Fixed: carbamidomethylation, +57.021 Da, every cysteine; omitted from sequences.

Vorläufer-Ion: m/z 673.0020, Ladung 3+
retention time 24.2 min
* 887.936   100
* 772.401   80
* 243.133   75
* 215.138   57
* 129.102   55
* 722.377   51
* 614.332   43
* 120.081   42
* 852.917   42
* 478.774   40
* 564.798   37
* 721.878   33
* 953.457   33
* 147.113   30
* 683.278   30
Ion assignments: 478.774 is y8²⁺; 564.798 is y10²⁺ +GD; 614.332 is y11²⁺ +V; 721.878 is y13²⁺ +SQ; 772.401 is y14²⁺ +T; 887.936 is y16²⁺ +AC; 243.133 is b2 +LE; 215.138 is a2; 722.377 is y13²⁺ isotope
Candidates, best first:
#1 LEACTSQVGDWTRPLAGR	90%
Elemental formula: C85H137N27O28S; Error: -0.3 ppm; Explained intensity: 69%; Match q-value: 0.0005

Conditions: Recorded for this sample: material: biological traces on historical clothing; extract: SDS-PAGE single band, trypsin digest. Proteolytic enzyme: trypsin. The instrument used was Orbitrap Astral.